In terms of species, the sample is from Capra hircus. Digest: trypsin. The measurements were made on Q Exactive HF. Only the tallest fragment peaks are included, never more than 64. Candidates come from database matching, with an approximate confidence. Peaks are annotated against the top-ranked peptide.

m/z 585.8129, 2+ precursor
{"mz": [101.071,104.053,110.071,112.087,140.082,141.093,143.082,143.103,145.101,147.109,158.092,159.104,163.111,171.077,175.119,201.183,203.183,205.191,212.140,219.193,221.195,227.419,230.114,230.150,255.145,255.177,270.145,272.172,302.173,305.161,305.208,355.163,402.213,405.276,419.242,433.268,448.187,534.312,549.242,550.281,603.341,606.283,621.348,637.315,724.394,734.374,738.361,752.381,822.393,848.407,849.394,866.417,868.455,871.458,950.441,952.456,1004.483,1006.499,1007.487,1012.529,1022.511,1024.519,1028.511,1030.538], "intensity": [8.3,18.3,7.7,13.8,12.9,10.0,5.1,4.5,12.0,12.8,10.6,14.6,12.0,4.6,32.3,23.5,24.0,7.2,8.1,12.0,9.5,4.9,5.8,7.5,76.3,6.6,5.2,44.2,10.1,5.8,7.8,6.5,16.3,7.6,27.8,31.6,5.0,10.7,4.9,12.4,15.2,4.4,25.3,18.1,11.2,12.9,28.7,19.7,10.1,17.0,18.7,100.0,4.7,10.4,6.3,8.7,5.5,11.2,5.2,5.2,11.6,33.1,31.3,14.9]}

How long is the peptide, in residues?
Residues: 7.

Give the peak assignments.
y1 at 175.119, y2 at 272.172, y3 at 419.242, y4 at 550.281, y5 at 637.315, y6 at 738.361, b1 at 433.268, b2 at 534.312, b3 at 621.348, b4 at 752.381, y1-NH3 at 158.092, y2-NH3 at 255.145, y3-NH3 at 402.213, b3-H2O at 603.341, b4-H2O at 734.374, a1 at 405.276, a4 at 724.394, Imm-Q at 101.071, Imm-M at 104.053, Imm-R-NH3 at 112.087

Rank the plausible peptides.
{"[+304.2054]-QTSMFPR": "very strong"}

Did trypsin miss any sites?
No missed cleavages.